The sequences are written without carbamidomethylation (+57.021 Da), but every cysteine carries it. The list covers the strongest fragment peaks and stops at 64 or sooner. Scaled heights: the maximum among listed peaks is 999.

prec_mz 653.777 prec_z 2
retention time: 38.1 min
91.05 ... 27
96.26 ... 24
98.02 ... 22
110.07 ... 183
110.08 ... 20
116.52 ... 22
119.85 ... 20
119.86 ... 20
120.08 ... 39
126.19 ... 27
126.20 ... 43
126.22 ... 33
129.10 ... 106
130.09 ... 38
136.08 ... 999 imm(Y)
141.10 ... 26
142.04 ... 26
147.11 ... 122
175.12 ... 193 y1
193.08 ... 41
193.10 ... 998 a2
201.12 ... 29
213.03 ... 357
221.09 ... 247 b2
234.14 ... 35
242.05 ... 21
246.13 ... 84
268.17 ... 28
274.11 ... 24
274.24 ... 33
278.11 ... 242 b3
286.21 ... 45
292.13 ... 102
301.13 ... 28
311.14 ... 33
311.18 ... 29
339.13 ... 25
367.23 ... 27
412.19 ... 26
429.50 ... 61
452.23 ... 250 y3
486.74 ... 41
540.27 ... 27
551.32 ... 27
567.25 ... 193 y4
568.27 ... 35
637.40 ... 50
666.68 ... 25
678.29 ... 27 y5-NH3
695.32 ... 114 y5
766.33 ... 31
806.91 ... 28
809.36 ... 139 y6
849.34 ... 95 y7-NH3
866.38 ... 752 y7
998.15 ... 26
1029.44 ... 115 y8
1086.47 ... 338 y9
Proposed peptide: GYGYGNQDYNR (99%)
Intensity explained: 69%
Stretches of unproven order: G1-Y2, Y9-N10

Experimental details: Sampled organism(s): Drosophila melanogaster. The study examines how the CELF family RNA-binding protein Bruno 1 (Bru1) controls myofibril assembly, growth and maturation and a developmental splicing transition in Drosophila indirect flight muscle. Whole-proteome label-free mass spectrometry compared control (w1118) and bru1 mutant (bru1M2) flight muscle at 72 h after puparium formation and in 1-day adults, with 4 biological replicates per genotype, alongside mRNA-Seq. Conditions of this sample: material: flight muscle. Peptides were generated by digestion with trypsin. Acquisition details: instrument Q Exactive HF, fragmentation HCD.